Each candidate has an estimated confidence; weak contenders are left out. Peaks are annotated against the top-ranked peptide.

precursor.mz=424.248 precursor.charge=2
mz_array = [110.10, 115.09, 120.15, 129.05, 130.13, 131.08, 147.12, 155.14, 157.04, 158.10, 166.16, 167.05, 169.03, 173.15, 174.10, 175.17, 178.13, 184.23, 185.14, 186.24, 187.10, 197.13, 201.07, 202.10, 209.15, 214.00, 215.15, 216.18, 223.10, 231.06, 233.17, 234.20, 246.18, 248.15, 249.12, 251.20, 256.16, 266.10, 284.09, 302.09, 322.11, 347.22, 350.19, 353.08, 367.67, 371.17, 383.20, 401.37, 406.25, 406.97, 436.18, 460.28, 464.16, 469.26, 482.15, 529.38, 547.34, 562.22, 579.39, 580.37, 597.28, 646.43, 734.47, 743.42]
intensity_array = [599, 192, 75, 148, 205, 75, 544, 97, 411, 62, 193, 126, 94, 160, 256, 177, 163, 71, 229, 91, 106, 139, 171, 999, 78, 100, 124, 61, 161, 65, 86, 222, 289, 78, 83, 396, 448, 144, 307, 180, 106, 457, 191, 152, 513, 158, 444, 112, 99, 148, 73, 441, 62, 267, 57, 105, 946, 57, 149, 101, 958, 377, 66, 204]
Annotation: 129.05 y1-H2O | 130.13 y1-NH3 | 147.12 y1 | 174.10 a2 | 185.14 b2-NH3 | 202.10 b2 | 246.18 y2 | 284.09 b3-NH3 | 347.22 y3 | 371.17 b4-NH3 | 460.28 y4 | 529.38 y5-H2O | 547.34 y5 | 646.43 y6 | 743.42 y7-NH3
Call: SNVSITVK
Chance of being right: 0.99
Calculated monoisotopic mass: 846.4811 Da; Backbone bonds with an ion: 6 of 7; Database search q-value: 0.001; Precursor neutral mass: 846.481 Da; Order not shown by the fragments: S1-N2

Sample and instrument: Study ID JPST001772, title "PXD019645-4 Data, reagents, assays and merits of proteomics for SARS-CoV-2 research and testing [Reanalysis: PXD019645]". Proteolysis: trypsin. The instrument was Orbitrap Fusion Lumos. MS2 resolution: low (0.5 m/z tolerance).